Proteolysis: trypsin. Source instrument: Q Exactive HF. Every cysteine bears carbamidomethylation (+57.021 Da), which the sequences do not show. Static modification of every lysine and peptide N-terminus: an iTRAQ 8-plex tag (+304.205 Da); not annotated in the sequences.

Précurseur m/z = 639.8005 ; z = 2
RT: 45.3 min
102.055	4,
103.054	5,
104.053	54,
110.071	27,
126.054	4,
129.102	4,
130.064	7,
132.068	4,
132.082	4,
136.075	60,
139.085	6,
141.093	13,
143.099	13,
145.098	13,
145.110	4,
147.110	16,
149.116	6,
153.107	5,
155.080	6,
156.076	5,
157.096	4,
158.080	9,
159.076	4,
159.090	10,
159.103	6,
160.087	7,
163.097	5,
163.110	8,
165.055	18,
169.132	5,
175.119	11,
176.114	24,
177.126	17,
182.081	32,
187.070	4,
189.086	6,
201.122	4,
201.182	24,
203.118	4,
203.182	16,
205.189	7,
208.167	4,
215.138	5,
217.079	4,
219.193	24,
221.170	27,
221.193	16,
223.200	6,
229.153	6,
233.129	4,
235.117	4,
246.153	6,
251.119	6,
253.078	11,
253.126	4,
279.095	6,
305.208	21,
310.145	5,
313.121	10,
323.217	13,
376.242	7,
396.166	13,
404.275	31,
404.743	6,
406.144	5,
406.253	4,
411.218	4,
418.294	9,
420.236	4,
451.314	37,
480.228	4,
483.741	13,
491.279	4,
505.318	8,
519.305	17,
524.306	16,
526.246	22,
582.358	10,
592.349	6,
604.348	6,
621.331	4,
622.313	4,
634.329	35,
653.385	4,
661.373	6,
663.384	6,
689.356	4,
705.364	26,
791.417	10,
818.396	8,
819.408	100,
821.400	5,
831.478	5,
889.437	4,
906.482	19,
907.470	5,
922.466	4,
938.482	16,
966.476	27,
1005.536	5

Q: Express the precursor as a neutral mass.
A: 1277.586 Da, from (m/z − 1.00728) × 2.

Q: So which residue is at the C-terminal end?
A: Tyrosine, Y.

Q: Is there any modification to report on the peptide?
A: Nope.

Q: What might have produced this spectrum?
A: VDDANFMY
Confidence in the match: 99%

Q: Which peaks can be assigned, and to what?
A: 104.053 [imm M] | 136.075 [imm Y] | 182.081 [y1] | 305.208 [whole tag] | 313.121 [y2] | 404.275 [b1] | 519.305 [b2] | 634.329 [b3] | 705.364 [b4] | 791.417 [a5] | 819.408 [b5] | 938.482 [a6] | 966.476 [b6]

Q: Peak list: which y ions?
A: y1 and y2.

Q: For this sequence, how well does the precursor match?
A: The error is -3.2 ppm, given a calculated m/z of 639.8025.

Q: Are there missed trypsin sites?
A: None.